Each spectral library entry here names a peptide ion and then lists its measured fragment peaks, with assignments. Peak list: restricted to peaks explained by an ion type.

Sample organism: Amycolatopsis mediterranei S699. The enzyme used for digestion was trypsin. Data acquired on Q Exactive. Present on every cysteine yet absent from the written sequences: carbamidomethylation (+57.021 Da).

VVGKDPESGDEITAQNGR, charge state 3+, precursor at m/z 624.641
145.10: 48 int. TA-CO; 171.15: 476 a2; 173.06: 24 int. GD; 173.09: 26 int. TA;
175.12: 56 y1; 186.12: 80 int. GK; 197.13: 24 int. IT-H2O; 199.14: 200 b2;
215.14: 48 int. IT; 232.14: 52 y2; 245.08: 22 int. DE; 301.15: 70 int. GKD;
323.66: 27 y6(2+); 346.18: 90 y3; 400.22: 18 int. VGKD; 457.21: 51 y4-NH3;
474.24: 215 y4; 486.18: 63 int. PESGD; 492.73: 23 b10(2+); 499.28: 76 b5;
545.28: 394 y5; 557.25: 67 b11(2+); 615.22: 22 int. PESGDE; 629.30: 54 y6-NH3;
646.33: 999 y6; 687.31: 63 y13(2+); 725.38: 23 b7; 759.41: 235 y7;
828.38: 27 y16-H2O(2+); 837.38: 137 y16(2+); 870.44: 21 y8-H2O; 886.92: 26 y17(2+);
888.44: 66 y8; 984.46: 84 b10; 1060.49: 24 y10; 1095.48: 21 b11-H2O;
1113.51: 227 b11; 1147.52: 57 y11; 1373.61: 28 y13; 1488.62: 18 y14
Certainty: confident, 99%

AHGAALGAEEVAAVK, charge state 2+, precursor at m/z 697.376
110.07: 121 imm H; 129.10: 137 y1-H2O; 130.09: 77 y1-NH3; 147.11: 181 y1;
181.11: 186 a2; 195.09: 47 int. HG; 209.10: 999 b2; 246.18: 88 y2;
248.11: 25 b3-H2O; 266.12: 283 b3; 309.17: 60 a4; 317.22: 101 y3;
337.16: 246 b4; 388.25: 124 y4; 389.69: 24 b9(2+); 408.20: 252 b5;
454.21: 74 b10(2+); 487.32: 45 y5; 493.29: 66 a6; 503.75: 106 b11(2+);
521.28: 190 b6; 539.26: 87 b12(2+); 578.30: 61 b7; 616.36: 44 y6;
649.34: 25 b8; 661.86: 201 y14(2+); 688.36: 26 precursor-H2O(2+); 745.40: 27 y7;
816.43: 69 y8; 873.47: 317 y9; 907.42: 116 b10; 986.55: 207 y10;
1006.48: 74 b11; 1057.59: 193 y11; 1077.52: 85 b12; 1128.63: 88 y12;
1148.57: 113 b13; 1185.64: 543 y13
Certainty: confident, 99%